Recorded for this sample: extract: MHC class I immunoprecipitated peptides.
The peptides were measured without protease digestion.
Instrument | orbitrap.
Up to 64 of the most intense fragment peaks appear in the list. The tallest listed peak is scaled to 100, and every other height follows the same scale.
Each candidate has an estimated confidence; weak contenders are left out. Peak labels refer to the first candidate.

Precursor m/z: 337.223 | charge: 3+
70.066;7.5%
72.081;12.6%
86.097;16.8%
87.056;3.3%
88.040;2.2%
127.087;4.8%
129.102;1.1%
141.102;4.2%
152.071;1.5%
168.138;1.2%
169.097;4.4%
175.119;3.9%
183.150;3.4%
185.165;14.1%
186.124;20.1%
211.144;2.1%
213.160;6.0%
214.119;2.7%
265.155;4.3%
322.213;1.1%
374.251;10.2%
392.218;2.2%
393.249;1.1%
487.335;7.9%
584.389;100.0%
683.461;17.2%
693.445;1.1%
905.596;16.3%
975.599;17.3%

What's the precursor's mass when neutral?
Evaluating 3 × (m/z − 1.00728) gives 1008.647 Da.

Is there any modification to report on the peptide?
Modifications to report: none.

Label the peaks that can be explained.
ion	m/z
y1	175.119
y3	374.251
y4	487.335
y5	584.389
y6	683.461
b2	214.119
a1	87.056
a2	186.124
PL-CO internal	183.150
VI-CO internal	185.165
PL internal	211.144
VI internal	213.160
imm P	70.066
imm V	72.081
imm L/I	86.097

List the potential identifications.
NVIVPLAKR
How sure: very strong

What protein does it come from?
Chondroitin sulfate N-acetylgalactosaminyltransferase 1 (CSGALNACT1, Q8TDX6), residues 264 to 272.